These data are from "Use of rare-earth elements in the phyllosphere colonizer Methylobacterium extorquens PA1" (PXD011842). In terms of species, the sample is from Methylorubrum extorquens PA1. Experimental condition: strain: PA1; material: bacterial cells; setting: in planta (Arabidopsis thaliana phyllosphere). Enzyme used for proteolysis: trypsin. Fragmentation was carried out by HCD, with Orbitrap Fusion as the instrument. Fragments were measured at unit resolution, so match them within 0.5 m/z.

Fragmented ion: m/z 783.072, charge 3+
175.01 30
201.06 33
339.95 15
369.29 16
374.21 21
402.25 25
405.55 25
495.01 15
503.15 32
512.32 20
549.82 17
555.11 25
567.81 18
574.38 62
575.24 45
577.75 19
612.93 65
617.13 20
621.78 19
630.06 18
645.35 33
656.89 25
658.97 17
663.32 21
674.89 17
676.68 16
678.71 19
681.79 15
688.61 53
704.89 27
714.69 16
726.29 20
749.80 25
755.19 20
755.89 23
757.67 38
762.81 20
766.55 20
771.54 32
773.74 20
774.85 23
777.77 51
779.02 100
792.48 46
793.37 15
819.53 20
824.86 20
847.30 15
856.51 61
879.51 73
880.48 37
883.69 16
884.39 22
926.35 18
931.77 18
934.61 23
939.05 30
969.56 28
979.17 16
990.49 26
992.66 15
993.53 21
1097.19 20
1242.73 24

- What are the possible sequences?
  1. RGAQVTGADISADLLSFAAEQAR 0.99

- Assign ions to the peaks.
  y3 374.21 | y4 503.15 | y5 574.38 | y6 645.35 | y7 792.48 | y8 879.51 | y9 992.66 | b5 512.32 | b9 856.51 | b10 969.56 | b13 1242.73 | b13^2 621.78 | b14^2 678.71 | b13-H2O^2 612.93 | y7 isotope 793.37 | y8 isotope 880.48

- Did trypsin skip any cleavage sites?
  The number of missed sites is 1: after R1.

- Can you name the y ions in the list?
  y3, y4, y5, y6, y7, y8 and y9.

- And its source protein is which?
  Class I SAM-dependent methyltransferase (KEC54_09560, A0A2N9AUF8), residues 66 to 88.